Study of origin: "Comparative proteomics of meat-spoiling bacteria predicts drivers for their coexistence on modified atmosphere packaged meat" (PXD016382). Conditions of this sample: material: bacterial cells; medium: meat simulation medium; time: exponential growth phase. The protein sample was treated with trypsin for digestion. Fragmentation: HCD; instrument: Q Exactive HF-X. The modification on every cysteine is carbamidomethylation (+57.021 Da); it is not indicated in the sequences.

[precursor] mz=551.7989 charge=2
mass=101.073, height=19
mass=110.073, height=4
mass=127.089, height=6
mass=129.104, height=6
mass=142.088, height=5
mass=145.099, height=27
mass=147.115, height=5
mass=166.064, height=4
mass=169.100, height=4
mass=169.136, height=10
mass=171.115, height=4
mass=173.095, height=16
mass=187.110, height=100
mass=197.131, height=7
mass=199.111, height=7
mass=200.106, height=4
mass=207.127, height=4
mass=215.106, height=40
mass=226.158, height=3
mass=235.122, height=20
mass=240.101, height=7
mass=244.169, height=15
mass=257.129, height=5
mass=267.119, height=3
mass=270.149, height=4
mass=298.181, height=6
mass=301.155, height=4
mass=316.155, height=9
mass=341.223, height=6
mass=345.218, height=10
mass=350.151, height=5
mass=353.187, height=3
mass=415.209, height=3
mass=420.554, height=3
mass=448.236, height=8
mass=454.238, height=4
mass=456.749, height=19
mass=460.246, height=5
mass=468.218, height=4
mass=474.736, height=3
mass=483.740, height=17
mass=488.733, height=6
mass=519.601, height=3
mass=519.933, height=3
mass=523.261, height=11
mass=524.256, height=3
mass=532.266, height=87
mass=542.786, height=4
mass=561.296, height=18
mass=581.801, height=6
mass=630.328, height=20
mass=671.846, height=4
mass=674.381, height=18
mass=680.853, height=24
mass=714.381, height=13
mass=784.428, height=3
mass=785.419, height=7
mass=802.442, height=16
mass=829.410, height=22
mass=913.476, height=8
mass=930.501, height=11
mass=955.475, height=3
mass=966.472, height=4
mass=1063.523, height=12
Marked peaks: 147.115 y1 | 244.169 y2 | 345.218 y3 | 460.246 y4 | 561.296 y5 | 674.381 y6 | 802.442 y7 | 930.501 y8 | 173.095 b2 | 301.155 b3 | 129.104 y1-H2O | 226.158 y2-H2O | 784.428 y7-H2O | 785.419 y7-NH3 | 913.476 y8-NH3 | 456.749 y8-H2O^2 | 145.099 a2 | 101.073 immonium Q
Putative peptide: TAQQLTDTPK
Conf.: 99%
Mods: none; Share of listed intensity explained: 28%; Bonds covered: 8 of 9; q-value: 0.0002; Protein's organism: Carnobacterium divergens; Measured neutral mass: 1101.583 Da